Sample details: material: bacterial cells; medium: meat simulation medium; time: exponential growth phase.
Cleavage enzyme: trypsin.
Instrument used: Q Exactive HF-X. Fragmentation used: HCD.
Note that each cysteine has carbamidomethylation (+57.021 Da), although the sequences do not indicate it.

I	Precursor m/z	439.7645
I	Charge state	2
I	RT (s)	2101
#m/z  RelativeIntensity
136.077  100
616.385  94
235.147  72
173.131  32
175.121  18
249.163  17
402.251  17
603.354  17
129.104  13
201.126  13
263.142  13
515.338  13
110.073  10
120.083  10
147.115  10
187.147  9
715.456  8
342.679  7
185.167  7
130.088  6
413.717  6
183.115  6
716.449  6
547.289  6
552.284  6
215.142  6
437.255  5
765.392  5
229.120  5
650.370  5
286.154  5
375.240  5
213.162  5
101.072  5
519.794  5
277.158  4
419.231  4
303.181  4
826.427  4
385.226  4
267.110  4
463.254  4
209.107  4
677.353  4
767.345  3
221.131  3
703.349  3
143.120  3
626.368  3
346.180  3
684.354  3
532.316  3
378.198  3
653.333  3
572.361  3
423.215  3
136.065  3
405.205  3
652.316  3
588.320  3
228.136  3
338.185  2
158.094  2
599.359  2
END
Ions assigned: Q immonium = 101.072, Y immonium = 136.077, y1-NH3 = 158.094, int VT-CO = 173.131, y1 = 175.121, int VT-H2O = 183.115, int IV-CO = 185.167, int TI-CO = 187.147, int VT = 201.126, int IV = 213.162, int TI = 215.142, int VQ = 228.136, a2 = 235.147, b2 = 263.142, y2-NH3 = 286.154, y2 = 303.181, b3-H2O = 346.180, y3-NH3 = 385.226, y3 = 402.251, y4 = 515.338, y5-NH3 = 599.359, y5 = 616.385, y6 = 715.456
Leading candidate: YVTIVQR [confident]
Mods: none | Calculated monoisotopic mass: 877.5022 Da | Precursor mass error: +14.0 ppm | Explained intensity: 67% | Bond coverage: 6 of 6 | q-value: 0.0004 | Protein match: Cell shape-determining protein MreC (mreC, A0A5F0MS29) | Location: 271-277 | Order not fixed by the main ion series: none